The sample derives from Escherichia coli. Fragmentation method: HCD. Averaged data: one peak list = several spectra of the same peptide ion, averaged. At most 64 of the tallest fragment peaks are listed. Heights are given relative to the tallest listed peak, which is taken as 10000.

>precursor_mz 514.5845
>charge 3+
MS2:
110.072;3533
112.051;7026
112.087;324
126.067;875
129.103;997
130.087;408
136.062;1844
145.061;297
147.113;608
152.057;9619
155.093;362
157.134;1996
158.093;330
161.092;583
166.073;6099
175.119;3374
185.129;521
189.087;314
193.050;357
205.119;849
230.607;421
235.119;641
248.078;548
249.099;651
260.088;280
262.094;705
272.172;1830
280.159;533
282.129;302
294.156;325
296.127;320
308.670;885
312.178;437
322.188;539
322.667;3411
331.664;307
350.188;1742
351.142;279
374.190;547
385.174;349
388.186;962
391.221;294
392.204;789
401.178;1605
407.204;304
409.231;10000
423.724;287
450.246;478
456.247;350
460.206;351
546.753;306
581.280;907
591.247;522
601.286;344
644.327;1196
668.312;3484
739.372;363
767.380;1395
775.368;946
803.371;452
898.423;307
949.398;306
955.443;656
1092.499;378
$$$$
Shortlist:
#1 ALHQHGMVSGDPHR 99%
Elemental formula: C64H100N24O19S | Bonds covered: 11 of 13 | Residues whose order the peaks leave open: A1-L2, G10-D11
Ions assigned: 409.23 -> y(3) | 110.07 -> Imm-H | 668.31 -> y(6) | 322.67 -> b(6)^2 | 175.12 -> y(1) | 157.13 -> a(2) | 767.38 -> y(7) | 644.33 -> b(6) | 388.19 -> b(7)^2 | 775.37 -> b(7) | 581.28 -> y(5) | 205.12 -> y(3)^2 | 392.20 -> y(3)-NH3 | 955.44 -> y(9) | 235.12 -> internal-PH | 322.19 -> b(3) | 185.13 -> b(2) | 450.25 -> b(4) | 312.18 -> y(2) | 1092.50 -> y(10) | 460.21 -> internal-HQHG | 158.09 -> y(1)-NH3 | 294.16 -> b(5)^2 | 112.09 -> Imm-R-NH3 | 898.42 -> y(8) | 546.75 -> y(10)^2 | 145.06 -> internal-SG | 391.22 -> y(3)-H2O | 260.09 -> internal-SGD